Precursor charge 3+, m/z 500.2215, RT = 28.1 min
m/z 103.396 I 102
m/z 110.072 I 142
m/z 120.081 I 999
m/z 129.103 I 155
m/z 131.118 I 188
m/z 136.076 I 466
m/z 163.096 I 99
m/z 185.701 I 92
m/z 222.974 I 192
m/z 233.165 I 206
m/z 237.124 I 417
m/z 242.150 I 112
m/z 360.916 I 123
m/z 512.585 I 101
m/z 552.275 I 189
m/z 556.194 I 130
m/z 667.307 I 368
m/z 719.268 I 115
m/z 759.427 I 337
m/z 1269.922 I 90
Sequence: DSHSEYIDTFER
How sure: 90%
Precursor mass error: +3.6 ppm; Protein: Phosphopantothenate-cysteine ligase (SMACR_05243, A0A8S8ZTD0); Position in protein: 404-415; Organism: Sordaria macrospora; Observed mass: 1497.643 Da; Stretches of unproven order: D1-E5, T9-R12
Ions assigned: 110.072 H immonium; 120.081 F immonium; 136.076 Y immonium; 552.275 y4+; 556.194 b5+; 667.307 y5+; 719.268 b6+

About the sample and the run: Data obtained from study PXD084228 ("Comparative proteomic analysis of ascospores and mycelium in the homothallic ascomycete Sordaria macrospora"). In terms of species, the sample is from Sordaria macrospora. Sample details: genotype: wild type; medium: SWG medium. Peptides were generated by digestion with trypsin. Setup: Q Exactive HF, HCD.